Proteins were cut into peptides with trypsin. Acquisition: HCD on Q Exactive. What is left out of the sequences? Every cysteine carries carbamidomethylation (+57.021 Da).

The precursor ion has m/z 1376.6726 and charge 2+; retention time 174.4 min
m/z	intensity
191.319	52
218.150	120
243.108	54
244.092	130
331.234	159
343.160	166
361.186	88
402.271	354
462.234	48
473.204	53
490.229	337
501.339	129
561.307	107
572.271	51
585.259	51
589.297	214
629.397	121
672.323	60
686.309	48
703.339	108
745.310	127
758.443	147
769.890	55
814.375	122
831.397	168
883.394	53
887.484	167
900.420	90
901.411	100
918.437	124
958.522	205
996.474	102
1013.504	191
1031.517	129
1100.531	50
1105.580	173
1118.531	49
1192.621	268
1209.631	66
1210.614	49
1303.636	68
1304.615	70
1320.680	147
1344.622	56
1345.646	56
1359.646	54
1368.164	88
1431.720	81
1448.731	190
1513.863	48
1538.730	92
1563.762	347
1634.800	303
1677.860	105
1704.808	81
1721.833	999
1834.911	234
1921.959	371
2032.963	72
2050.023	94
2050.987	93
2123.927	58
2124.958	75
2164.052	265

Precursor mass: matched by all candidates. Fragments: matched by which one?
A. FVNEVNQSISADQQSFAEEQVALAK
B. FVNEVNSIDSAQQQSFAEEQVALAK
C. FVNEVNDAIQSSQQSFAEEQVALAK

Final answer: A, FVNEVNQSISADQQSFAEEQVALAK. Counting the matched b and y ions gives 28 for A, 20 for B and 20 for C.

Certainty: 99%
Marked peaks: 1721.833 [y16] | 1921.959 [y18] | 402.271 [y4] | 1563.762 [y14] | 490.229 [b4] | 1634.800 [y15] | 1192.621 [y11] | 2164.052 [y20] | 1834.911 [y17] | 589.297 [b5] | 958.522 [y9] | 1013.504 [b9-H2O] | 1448.731 [y13] | 1105.580 [y10] | 831.397 [b7] | 887.484 [y8] | 343.160 [internal-VNE] | 331.234 [y3] | 758.443 [y7] | 1320.680 [y12] | 244.092 [internal-NE] | 1031.517 [b9] | 501.339 [y5] | 918.437 [b8] | 814.375 [b7-NH3] | 629.397 [y6] | 218.150 [y2] | 703.339 [b6] | 901.411 [b8-NH3] | 2050.023 [y19] | 900.420 [b8-H2O] | 1368.164 [precursor-NH3 2+] | 361.186 [b3] | 1704.808 [y16-NH3] | 1431.720 [y13-NH3] | 2032.963 [y19-NH3] | 1304.615 [b12] | 1303.636 [y12-NH3] | 2123.927 [b19] | 243.108 [internal-NQ] | 473.204 [b4-NH3] | 572.271 [b5-NH3] | 1100.531 [b10-H2O] | 686.309 [b6-NH3] | 462.234 [a4]